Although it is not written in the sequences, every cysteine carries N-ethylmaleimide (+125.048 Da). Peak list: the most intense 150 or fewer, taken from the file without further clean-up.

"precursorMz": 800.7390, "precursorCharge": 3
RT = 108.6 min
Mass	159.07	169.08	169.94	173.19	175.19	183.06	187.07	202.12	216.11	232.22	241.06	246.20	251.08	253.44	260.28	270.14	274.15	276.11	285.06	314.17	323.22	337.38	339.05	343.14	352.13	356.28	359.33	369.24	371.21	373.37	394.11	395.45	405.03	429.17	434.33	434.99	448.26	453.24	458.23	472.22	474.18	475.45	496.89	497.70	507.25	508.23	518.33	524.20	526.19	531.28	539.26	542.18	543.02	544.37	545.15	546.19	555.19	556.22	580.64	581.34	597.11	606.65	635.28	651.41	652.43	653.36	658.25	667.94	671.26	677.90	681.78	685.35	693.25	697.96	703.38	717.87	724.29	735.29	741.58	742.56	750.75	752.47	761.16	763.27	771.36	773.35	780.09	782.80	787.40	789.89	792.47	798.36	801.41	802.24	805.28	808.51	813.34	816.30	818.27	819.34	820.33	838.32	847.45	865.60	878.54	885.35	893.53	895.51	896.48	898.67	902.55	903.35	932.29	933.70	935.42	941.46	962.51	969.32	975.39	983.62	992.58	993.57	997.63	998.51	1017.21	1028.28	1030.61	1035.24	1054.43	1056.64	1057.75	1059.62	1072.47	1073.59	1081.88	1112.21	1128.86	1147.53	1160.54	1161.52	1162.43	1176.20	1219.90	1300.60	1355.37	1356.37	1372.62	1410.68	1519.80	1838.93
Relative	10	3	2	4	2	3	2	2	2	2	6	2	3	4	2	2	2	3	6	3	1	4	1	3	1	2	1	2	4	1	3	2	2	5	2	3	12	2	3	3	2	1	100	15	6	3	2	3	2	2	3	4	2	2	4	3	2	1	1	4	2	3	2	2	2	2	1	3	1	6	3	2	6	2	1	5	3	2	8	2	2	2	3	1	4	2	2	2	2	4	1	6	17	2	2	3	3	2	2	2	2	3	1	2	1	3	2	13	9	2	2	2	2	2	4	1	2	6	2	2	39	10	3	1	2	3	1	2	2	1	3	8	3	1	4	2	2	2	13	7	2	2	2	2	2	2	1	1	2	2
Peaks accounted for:
  159.07 immonium W
  173.19 a2
  175.19 y1
  183.06 b2-H2O
  232.22 y2
  343.14 y3-H2O
  448.26 y9(2+)
  458.23 y4
  496.89 y10(2+)
  741.58 y7
  742.56 y7 isotope
  798.36 y8
  895.51 y9
  896.48 y9 isotope
  902.55 b7
  992.58 y10
  993.57 y10 isotope
  1072.47 b9
  1073.59 b9 isotope
  1160.54 y12
  1161.52 y12 isotope
Candidate peptides:
#1 SLWSSLCLGPAPAPPGPVSPEGR 99%
Modified residues: only the fixed ones
Molecular formula: C108H166N28O32S
Intensity explained: 42%
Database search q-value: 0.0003
From protein: ADP-dependent glucokinase (ADPGK, Q9BRR6)
Location: 34-56

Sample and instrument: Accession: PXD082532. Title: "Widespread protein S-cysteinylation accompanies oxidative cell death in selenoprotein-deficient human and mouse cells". The study covers Homo sapiens and Mus musculus. The sample: extract: in-gel tryptic digest. Peptides were generated by digestion with trypsin. Mass spectrometer: Orbitrap Fusion Lumos. Fragmentation method: HCD. The fragment scans are low resolution (about ±0.5 m/z).